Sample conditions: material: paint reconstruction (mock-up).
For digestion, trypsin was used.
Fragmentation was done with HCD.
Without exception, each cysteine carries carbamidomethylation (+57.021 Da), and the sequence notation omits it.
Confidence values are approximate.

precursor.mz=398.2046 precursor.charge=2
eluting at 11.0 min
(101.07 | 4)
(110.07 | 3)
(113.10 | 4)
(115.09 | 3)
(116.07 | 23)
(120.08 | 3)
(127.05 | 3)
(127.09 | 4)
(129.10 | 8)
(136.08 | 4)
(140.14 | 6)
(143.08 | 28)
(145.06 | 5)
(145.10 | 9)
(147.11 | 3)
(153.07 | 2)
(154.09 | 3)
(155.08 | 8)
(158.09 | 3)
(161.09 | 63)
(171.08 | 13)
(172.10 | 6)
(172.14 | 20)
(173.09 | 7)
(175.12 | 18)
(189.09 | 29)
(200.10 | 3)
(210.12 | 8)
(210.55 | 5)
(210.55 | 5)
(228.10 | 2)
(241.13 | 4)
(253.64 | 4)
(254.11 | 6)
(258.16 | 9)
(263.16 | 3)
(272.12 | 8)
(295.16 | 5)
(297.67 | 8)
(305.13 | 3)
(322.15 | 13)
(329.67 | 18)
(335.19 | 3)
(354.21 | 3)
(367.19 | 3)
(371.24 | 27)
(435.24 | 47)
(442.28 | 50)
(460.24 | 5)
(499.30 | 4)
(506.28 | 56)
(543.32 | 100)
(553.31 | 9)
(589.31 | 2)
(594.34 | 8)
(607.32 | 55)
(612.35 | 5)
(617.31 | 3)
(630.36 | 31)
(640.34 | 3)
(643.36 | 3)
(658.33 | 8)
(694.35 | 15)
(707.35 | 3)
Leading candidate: TSTALM(+15.99)R
Certainty: 99%
Modifications: oxidation on M6
Bond coverage: 6 of 6
Source protein: Vitellogenin-1 (VTG1, P87498)
Taxon: Gallus gallus
Observed mass: 794.395 Da
Order not shown by the fragments: none
Matched peaks: 175.12 -> y1 +R, 322.15 -> y2 +M(+15.99), 435.24 -> y3 +L, 506.28 -> y4 +A, 253.64 -> y4++, 607.32 -> y5 +T, 694.35 -> y6 +S, 189.09 -> b2 +TS, 158.09 -> y1-NH3, 258.16 -> y2-CH4SO, 305.13 -> y2-NH3, 371.24 -> y3-CH4SO, 442.28 -> y4-CH4SO, 543.32 -> y5-CH4SO, 589.31 -> y5-H2O, 295.16 -> y5-H2O++, 630.36 -> y6-CH4SO, 171.08 -> b2-H2O, 272.12 -> b3-H2O, 161.09 -> a2, 145.10 -> int. TA-CO, 155.08 -> int. TA-H2O, 173.09 -> int. TA